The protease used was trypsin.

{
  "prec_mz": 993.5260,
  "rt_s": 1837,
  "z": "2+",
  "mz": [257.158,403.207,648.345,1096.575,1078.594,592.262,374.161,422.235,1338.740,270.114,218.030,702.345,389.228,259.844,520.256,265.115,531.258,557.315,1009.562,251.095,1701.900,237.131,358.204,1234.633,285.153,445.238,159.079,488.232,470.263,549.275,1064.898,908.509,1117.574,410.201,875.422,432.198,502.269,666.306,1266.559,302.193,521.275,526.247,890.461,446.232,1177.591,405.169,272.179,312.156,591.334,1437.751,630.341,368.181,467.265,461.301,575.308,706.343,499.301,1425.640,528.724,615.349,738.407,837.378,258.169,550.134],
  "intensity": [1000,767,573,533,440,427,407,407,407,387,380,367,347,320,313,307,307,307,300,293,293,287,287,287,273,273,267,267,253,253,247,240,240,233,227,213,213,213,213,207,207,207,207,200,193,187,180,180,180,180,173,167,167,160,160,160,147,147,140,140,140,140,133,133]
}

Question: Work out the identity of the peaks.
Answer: 389.228 (y3), 591.334 (y5), 738.407 (y6), 908.509 (y8), 1009.562 (y9), 1096.575 (y10), 1338.740 (y12), 1437.751 (y13), 1701.900 (y15), 285.153 (b4), 549.275 (b6), 648.345 (b7), 890.461 (b9), 1078.594 (y10-H2O), 368.181 (b5-H2O), 531.258 (b6-H2O), 630.341 (b7-H2O), 1117.574 (b12-H2O), 257.158 (a4), 521.275 (a6)

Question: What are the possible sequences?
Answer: {"GAGVTYVIESTGLFTTLEK": 0.99}

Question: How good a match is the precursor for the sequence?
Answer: That is an error of +0.9 ppm, since the calculated m/z is 993.5251.